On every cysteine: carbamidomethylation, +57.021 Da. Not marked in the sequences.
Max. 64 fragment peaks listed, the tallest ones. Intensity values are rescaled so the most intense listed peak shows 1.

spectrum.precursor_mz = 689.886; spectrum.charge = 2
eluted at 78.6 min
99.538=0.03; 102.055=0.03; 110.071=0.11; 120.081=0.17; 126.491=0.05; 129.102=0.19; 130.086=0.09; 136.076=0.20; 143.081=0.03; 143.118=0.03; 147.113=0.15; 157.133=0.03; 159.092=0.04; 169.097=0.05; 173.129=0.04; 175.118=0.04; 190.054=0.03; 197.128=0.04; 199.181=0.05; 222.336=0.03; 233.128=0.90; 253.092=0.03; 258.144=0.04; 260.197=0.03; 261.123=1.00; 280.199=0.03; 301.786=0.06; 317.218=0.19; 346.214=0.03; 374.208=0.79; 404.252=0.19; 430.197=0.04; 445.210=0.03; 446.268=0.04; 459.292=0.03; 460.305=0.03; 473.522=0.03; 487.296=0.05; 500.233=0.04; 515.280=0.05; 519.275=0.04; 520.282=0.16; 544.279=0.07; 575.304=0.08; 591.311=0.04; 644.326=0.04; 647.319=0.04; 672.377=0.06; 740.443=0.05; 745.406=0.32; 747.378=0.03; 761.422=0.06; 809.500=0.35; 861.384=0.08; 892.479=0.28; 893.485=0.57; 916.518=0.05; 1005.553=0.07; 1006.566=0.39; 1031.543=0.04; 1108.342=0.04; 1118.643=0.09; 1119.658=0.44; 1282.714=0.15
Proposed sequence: PYLIFGIEEAVK
Conf.: high
PTMs: none
Calculated monoisotopic mass: 1377.7544 Da
Intensity explained: 54%
Bonds covered: 7 of 11
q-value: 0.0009
Protein's organism: Sordaria macrospora
Measured neutral mass: 1377.757 Da
Stretches of unproven order: P1-Y2, G6-I7, A10-V11
Fragment annotation:
99.538=0.03 [?]; 102.055=0.03 [immonium E]; 110.071=0.11 [?]; 120.081=0.17 [immonium F]; 126.491=0.05 [?]; 129.102=0.19 [y(1)-H2O]; 130.086=0.09 [y(1)-NH3]; 136.076=0.20 [immonium Y]; 143.081=0.03 [?]; 143.118=0.03 [?]; 147.113=0.15 [y(1)]; 157.133=0.03 [?]; 159.092=0.04 [?]; 169.097=0.05 [?]; 173.129=0.04 [?]; 175.118=0.04 [?]; 190.054=0.03 [?]; 197.128=0.04 [?]; 199.181=0.05 [?]; 222.336=0.03 [?]; 233.128=0.90 [a(2)]; 253.092=0.03 [?]; 258.144=0.04 [?]; 260.197=0.03 [?]; 261.123=1.00 [b(2)]; 280.199=0.03 [?]; 301.786=0.06 [?]; 317.218=0.19 [y(3)]; 346.214=0.03 [a(3)]; 374.208=0.79 [b(3)]; 404.252=0.19 [?]; 430.197=0.04 [?]; 445.210=0.03 [?]; 446.268=0.04 [?]; 459.292=0.03 [?]; 460.305=0.03 [?]; 473.522=0.03 [?]; 487.296=0.05 [b(4)]; 500.233=0.04 [?]; 515.280=0.05 [?]; 519.275=0.04 [?]; 520.282=0.16 [?]; 544.279=0.07 [?]; 575.304=0.08 [y(5)]; 591.311=0.04 [?]; 644.326=0.04 [?]; 647.319=0.04 [?]; 672.377=0.06 [?]; 740.443=0.05 [?]; 745.406=0.32 [y(7)]; 747.378=0.03 [?]; 761.422=0.06 [?]; 809.500=0.35 [?]; 861.384=0.08 [?]; 892.479=0.28 [y(8)]; 893.485=0.57 [?]; 916.518=0.05 [?]; 1005.553=0.07 [y(9)]; 1006.566=0.39 [?]; 1031.543=0.04 [?]; 1108.342=0.04 [?]; 1118.643=0.09 [y(10)]; 1119.658=0.44 [?]; 1282.714=0.15 [?]

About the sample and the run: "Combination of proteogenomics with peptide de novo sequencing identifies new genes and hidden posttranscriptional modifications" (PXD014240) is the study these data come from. The origin of the sample is Sordaria macrospora. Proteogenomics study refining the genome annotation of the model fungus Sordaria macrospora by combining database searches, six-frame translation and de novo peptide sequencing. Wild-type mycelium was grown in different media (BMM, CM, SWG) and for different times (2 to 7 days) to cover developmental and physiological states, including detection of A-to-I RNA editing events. Recorded for this sample: strain: R19027 (wild type); genotype: wild type; genome: PRJNA391581; material: mycelium; time: 7 days; medium: BMM liquid medium; method: trypsin digestion, pH 8. Enzymatic digestion was performed using trypsin.